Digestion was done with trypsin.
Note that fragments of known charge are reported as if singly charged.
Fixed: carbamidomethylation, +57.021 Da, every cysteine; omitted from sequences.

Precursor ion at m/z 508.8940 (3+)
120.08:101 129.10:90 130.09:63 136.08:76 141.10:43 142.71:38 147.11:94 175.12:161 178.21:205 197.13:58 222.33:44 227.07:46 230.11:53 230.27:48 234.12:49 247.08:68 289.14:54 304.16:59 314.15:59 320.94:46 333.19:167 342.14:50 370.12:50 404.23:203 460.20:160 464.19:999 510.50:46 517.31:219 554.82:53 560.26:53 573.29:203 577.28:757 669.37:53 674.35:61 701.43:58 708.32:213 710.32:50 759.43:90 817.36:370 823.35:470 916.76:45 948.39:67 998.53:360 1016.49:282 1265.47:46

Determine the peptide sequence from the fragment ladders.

Precursor at m/z 508.8940 and 3+, hence neutral mass 1523.660 Da.

For the y series, read from the C-terminus and start from water plus a proton (19.018):
y1 175.12: +156.10 = R
y2 304.16: +129.04 = E
y3 464.19: +160.03 = C(+57.02)
y4 577.28: +113.09 = L/I
y5 708.32: +131.04 = M
y6 823.35: +115.03 = D
Interval from the last y ion to the full peptide (MH+): 701.32 = an unread stretch

Reading the b ions from the N-terminus, with a proton (1.007) as the start:
b(n) 460.20: +459.19 = an unread stretch
b(n) 573.29: +113.09 = L/I
b(n) 817.36: +244.07 = a gap (could be D + E, or M(+15.99) + P, in either order)
b(n) 948.39: +131.03 = M

Across the two ladders, b 573.29 to the complement of y 823.35: 129.03 = E

Together the steps give {459.19}LEDMLCER, with each open stretch written as its mass. I and L are not distinguished.

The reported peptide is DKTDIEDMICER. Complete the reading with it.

The gap of 459.19 is DKTD, calculated 459.197.
Its calculated mass is 1523.660 Da, and the precursor gives 1523.660.

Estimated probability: 99%
Annotated peaks:
y1 175.12
int DM 247.08
y4^2 289.14
y2 304.16
b4 460.20
y3 464.19
y4-NH3 560.26
b5 573.29
y4 577.28
y5 708.32
b7 817.36
y6 823.35
b8 948.39